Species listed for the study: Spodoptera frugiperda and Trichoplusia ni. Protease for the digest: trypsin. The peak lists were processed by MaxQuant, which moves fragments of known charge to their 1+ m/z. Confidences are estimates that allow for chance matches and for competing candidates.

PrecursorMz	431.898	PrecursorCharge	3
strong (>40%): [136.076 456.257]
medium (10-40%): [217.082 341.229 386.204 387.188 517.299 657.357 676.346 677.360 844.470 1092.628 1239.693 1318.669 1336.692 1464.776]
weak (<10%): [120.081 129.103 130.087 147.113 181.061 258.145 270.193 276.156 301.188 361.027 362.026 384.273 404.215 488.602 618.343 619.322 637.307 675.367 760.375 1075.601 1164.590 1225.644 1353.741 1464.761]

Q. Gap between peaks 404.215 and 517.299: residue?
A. Gap: 113.084 | Match: leucine or isoleucine (L/I) | Residue mass: 113.084

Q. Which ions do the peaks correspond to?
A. 147.113 (y1 +K) | 276.156 (y2 +E) | 404.215 (y3 +Q) | 517.299 (y4 +I) | 618.343 (y5 +T) | 675.367 (y6 +G) | 270.193 (b2 +RI) | 341.229 (b3 +A) | 456.257 (b4 +D) | 619.322 (b5 +Y) | 676.346 (b6 +G) | 129.103 (y1-H2O) | 130.087 (y1-NH3) | 258.145 (y2-H2O) | 386.204 (y3-H2O) | 387.188 (y3-NH3) | 657.357 (y6-H2O) | 136.076 (Y immonium)

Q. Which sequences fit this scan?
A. RIADYGTIQEK
Estimated probability: 99%

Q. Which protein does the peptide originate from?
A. Very long-chain specific acyl-CoA dehydrogenase, mitochondrial (LOC113500974, A0A7E5WBC8, Trichoplusia ni), residues 353 to 363.

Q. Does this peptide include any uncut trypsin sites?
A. Missed cleavage count: 1; located after R1.

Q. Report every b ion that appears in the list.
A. b2, b3, b4, b5 and b6.

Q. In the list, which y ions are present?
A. y1, y2, y3, y4, y5 and y6.